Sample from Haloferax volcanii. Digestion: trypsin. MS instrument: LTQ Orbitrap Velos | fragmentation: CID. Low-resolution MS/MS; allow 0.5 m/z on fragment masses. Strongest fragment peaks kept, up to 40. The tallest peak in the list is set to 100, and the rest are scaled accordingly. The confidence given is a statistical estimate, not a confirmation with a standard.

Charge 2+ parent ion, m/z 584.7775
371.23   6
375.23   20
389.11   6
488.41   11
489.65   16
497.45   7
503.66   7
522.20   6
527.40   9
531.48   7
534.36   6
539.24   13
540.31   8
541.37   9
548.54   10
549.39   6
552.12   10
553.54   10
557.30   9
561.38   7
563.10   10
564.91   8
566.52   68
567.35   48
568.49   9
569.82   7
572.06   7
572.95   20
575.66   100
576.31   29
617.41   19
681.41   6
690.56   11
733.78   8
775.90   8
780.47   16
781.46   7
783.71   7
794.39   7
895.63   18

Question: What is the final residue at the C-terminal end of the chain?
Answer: Arginine [R].

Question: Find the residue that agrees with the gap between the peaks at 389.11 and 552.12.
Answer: For a gap of 163.01, the match is tyrosine (Y), with residue mass 163.06.

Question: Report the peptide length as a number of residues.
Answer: Number of residues: 10.

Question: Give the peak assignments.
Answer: {"375.23": "y3 +SLR", "488.41": "y4 +L", "617.41": "y5 +E", "780.47": "y6 +Y", "895.63": "y7 +D", "527.40": "y9 2+ +GT", "389.11": "b4", "552.12": "b5 +Y", "681.41": "b6 +E", "794.39": "b7 +L", "371.23": "b4-H2O", "534.36": "b5-H2O", "575.66": "precursor-H2O 2+", "781.46": "y6 13C"}

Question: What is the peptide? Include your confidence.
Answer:
#1 DGTDYELSLR	very strong

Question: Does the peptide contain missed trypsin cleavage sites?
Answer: There are none.

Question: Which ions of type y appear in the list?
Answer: y3, y4, y5, y6, y7 and y9.

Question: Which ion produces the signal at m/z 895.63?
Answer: The ion y7 accounts for m/z 895.63: the last 7 residues (DYELSLR), charge 1+.